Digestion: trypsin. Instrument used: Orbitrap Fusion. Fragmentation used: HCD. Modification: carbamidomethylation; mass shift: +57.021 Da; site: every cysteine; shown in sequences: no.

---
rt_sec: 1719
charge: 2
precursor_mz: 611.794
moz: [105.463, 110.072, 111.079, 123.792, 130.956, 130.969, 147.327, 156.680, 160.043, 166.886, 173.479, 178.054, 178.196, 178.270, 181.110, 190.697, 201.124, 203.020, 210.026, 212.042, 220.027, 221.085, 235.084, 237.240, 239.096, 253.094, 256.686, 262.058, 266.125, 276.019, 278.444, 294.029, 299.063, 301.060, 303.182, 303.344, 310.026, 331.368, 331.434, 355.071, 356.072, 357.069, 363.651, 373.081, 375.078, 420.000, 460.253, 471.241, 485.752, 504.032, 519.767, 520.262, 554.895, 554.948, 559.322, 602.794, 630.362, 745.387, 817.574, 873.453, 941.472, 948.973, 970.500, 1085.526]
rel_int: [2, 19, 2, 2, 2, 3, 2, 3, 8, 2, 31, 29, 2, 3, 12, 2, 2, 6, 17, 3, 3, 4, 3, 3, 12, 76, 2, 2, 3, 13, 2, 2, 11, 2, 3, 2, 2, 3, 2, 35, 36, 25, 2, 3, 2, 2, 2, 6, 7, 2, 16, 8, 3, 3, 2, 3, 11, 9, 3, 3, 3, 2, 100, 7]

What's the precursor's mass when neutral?
1221.573 Da, from (m/z − 1.00728) × 2.

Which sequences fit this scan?
  HDPQDAVSTPR, 0.99

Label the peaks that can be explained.
460.25  y_4
559.32  y_5
630.36  y_6
745.39  y_7
873.45  y_8
970.50  y_9
485.75  y_9 2+
1085.53  y_10
253.09  b_2
235.08  b_2-H2O
602.79  precursor-H2O 2+
110.07  immonium H